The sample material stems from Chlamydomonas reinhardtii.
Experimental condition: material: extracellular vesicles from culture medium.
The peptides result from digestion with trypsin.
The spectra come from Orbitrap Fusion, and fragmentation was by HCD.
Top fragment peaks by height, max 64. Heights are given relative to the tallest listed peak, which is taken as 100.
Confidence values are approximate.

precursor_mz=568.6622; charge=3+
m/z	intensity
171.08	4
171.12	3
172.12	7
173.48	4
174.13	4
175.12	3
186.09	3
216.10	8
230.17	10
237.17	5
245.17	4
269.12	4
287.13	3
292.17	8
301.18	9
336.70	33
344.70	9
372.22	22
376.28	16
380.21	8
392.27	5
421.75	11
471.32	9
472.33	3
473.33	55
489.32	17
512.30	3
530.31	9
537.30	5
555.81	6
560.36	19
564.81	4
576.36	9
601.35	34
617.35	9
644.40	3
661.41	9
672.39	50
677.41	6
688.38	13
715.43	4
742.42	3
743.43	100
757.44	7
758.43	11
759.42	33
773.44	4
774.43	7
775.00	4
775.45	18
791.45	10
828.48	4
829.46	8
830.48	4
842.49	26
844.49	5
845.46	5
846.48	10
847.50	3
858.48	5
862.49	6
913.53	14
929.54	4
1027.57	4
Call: (tmt)-GAATAAAVANTSP(ox)K(tmt) (prob. 0.70)
Fragment matches:
* 186.09 = internal AN
* 216.10 = internal NT
* 230.17 = intact tag
* 245.17 = y2²⁺
* 269.12 = internal ANT-H2O
* 287.13 = internal ANT
* 376.28 = y1
* 471.32 = y2-H2O
* 489.32 = y2
* 512.30 = b4-H2O
* 530.31 = b4
* 576.36 = y3
* 601.35 = b5
* 644.40 = a6
* 672.39 = b6
* 677.41 = y4
* 715.43 = a7
* 743.43 = b7
* 773.44 = y5-H2O
* 791.45 = y5
* 842.49 = b8
* 845.46 = y6-NH3
* 862.49 = y6
* 913.53 = b9
* 1027.57 = b10